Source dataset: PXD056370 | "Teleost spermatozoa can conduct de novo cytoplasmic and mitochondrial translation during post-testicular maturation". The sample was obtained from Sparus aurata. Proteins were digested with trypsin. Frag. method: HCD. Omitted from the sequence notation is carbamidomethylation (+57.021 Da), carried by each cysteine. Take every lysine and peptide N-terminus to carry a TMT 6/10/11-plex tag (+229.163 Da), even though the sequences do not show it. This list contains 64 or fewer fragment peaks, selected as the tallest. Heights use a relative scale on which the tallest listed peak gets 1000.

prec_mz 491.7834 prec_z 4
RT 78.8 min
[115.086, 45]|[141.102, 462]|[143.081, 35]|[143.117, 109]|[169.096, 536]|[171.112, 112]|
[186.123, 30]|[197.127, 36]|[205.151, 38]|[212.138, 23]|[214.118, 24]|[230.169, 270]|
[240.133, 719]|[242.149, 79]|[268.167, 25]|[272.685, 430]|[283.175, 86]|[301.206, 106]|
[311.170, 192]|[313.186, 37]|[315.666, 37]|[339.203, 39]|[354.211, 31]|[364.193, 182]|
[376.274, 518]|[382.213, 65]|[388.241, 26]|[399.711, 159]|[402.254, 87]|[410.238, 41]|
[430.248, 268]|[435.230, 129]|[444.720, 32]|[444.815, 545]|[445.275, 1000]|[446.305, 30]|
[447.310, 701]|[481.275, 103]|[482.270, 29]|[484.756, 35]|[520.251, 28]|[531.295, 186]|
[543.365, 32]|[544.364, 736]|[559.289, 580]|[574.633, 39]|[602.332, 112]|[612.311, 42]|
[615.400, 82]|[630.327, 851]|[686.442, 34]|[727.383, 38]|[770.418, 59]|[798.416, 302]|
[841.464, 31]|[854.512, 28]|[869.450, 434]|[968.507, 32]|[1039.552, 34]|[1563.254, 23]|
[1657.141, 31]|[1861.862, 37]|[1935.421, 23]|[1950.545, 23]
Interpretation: AEEAPAAVAAPAAAPAK (confident, 99%)
Modified residues: only the fixed ones; Elemental formula: C82[13C]8H148N20[15N]2O26; Monoisotopic mass: 1963.1144 Da; Precursor mass error: -5.0 ppm; Source protein: Histone H1 (A0A671WRX3); Protein positions: 2-18; Precursor neutral mass: 1963.104 Da; Order not fixed by the main ion series: V8-A9, A10-A12
Fragment ions:
mz,ion
115.086,int(AA-CO)
141.102,int(AP-CO)
143.081,int(AA)
143.117,int(AV-CO)
169.096,int(AP)
171.112,int(AV)
214.118,int(AAA)
230.169,tag ion
240.133,int(APA)
242.149,int(AAV)
272.685,y3++
301.206,b1
311.170,int(APAA)
313.186,int(AAVA)
339.203,int(PAAV)
376.274,y1
402.254,a2
410.238,int(PAAVA)
430.248,b2
447.310,y2
481.275,int(PAAVAA)
482.270,int(PAAVAA) 13C
531.295,a3
544.364,y3
559.289,b3
602.332,a4
612.311,b4-H2O
615.400,y4
630.327,b4
686.442,y5
727.383,b5
770.418,a6
798.416,b6
841.464,a7
869.450,b7
1039.552,b9